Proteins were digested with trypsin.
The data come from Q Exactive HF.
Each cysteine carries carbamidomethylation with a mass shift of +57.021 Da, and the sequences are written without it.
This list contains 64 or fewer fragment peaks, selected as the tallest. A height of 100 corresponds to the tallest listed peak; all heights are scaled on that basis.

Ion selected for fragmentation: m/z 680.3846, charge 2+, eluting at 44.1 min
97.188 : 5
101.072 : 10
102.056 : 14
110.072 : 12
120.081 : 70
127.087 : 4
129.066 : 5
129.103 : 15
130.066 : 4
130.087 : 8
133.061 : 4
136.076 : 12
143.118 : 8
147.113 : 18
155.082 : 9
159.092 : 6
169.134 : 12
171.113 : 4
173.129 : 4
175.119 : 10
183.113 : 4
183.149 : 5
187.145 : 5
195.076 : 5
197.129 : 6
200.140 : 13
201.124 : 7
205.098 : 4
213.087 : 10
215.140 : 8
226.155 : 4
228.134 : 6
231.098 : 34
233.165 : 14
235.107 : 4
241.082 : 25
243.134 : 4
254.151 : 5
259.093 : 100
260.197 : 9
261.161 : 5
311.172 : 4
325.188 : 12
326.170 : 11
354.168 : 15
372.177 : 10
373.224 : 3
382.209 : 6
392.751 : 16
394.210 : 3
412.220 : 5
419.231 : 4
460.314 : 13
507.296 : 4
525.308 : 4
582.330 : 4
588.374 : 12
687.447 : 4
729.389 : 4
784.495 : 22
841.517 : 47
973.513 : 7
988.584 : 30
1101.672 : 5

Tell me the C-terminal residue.
Lysine, i.e. K.

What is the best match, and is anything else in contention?
  EEIFGPVQSIIK (prob. 0.95)

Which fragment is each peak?
147.113 = y1; 260.197 = y2; 460.314 = y4; 588.374 = y5; 687.447 = y6; 784.495 = y7; 392.751 = y7++; 841.517 = y8; 988.584 = y9; 1101.672 = y10; 259.093 = b2; 372.177 = b3; 129.103 = y1-H2O; 130.087 = y1-NH3; 241.082 = b2-H2O; 354.168 = b3-H2O; 102.056 = a1; 231.098 = a2; 127.087 = GP-CO internal; 155.082 = GP internal; 169.134 = PV-CO internal; 173.129 = SI-CO internal; 183.113 = SI-H2O internal; 197.129 = PV internal; 200.140 = VQ-CO internal; 201.124 = SI internal; 205.098 = FG internal; 215.140 = EI-CO internal; 228.134 = VQ internal; 233.165 = IF-CO internal; 243.134 = EI internal; 254.151 = GPV internal; 261.161 = IF internal; 325.188 = PVQ internal; 382.209 = GPVQ internal; 412.220 = PVQS internal; 525.308 = PVQSI internal; 101.072 = imm. Q; 120.081 = imm. F

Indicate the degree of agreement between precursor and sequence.
The error is +7.4 ppm relative to the theoretical m/z of 680.3796.

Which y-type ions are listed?
y1, y2, y4, y5, y6, y7, y8, y9 and y10.

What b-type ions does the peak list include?
b2 and b3.

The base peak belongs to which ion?
The identity of the m/z 259.093 peak is b2: the first 2 residues (EE), charge 1+.